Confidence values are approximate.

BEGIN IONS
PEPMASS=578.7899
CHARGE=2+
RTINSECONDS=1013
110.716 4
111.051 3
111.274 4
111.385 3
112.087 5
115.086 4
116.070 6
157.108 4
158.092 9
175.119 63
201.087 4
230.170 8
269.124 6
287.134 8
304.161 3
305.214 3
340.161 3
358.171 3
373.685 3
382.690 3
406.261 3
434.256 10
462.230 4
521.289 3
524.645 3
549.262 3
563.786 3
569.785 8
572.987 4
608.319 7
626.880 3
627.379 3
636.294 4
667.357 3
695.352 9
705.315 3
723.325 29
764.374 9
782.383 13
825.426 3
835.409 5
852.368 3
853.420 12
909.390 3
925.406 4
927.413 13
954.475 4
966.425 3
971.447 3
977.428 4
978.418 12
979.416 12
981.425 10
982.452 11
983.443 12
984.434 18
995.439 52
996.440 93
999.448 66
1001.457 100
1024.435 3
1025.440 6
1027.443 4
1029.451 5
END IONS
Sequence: [TMTpro]-ESSSSAER
ID confidence: 99%
Modified residues: a TMTpro tag on the N-terminus
Elemental formula: C39[13C]7H78N12[15N]2O20
Theoretical neutral mass: 1155.5692 Da
Error: -3.4 ppm
Share of listed intensity explained: 31%
Bond coverage: 7 of 7
Source protein: Tensin-3 (TNS3, Q68CZ2)
Species: Homo sapiens
Precursor neutral mass: 1155.565 Da
Stretches of unproven order: none
Identified fragments: [(175.119, "y1"), (723.325, "y7"), (782.383, "b5"), (853.420, "b6"), (434.256, "b1"), (158.092, "y1-17"), (695.352, "b4"), (764.374, "b5-18"), (569.785, "p-18(2+)"), (287.134, "y2-17"), (608.319, "b3"), (112.087, "Imm-R-17"), (835.409, "b6-18"), (462.230, "y4"), (157.108, "y1-18"), (636.294, "y6"), (521.289, "b2"), (406.261, "a1"), (358.171, "y3-17"), (305.214, "cleaved tag"), (705.315, "y7-18"), (825.426, "a6"), (304.161, "y2"), (667.357, "a4"), (549.262, "y5")]

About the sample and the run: The biological material was derived from Homo sapiens. Proteins were subjected to digestion with trypsin. Instrument used: Orbitrap Exploris 480. Fragmentation used: HCD.